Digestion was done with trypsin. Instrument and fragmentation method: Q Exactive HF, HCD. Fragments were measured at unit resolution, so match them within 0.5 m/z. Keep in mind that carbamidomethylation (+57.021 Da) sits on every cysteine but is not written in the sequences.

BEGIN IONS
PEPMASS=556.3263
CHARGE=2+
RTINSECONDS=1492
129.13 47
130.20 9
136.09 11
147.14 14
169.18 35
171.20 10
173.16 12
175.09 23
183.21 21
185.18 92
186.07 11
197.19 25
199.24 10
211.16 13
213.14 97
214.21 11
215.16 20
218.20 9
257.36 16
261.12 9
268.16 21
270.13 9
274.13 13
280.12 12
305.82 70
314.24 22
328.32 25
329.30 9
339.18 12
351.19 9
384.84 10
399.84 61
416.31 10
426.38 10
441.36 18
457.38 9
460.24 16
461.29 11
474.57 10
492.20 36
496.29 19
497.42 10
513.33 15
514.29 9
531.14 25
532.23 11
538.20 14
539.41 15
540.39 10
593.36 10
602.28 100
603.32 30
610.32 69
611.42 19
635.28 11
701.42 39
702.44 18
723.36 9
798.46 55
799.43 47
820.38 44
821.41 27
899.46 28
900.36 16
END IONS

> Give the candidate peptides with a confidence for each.
VLTPVAANQAK
Match confidence: 99%

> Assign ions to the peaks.
| m/z | ion |
|---|---|
| 147.14 | y1 |
| 218.20 | y2 |
| 460.24 | y4 |
| 531.14 | y5 |
| 602.28 | y6 |
| 701.42 | y7 |
| 351.19 | y7++ |
| 798.46 | y8 |
| 399.84 | y8++ |
| 899.46 | y9 |
| 213.14 | b2 |
| 314.24 | b3 |
| 129.13 | y1-H2O |
| 185.18 | a2 |
| 532.23 | y5 isotope |
| 603.32 | y6 isotope |
| 702.44 | y7 isotope |
| 900.36 | y9 isotope |

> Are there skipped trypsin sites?
No, none.

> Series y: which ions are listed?
y1, y2, y4, y5, y6, y7, y8 and y9.

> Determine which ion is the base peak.
That's y6 at m/z 602.28, in other words the last 6 residues (AANQAK), charge 1+.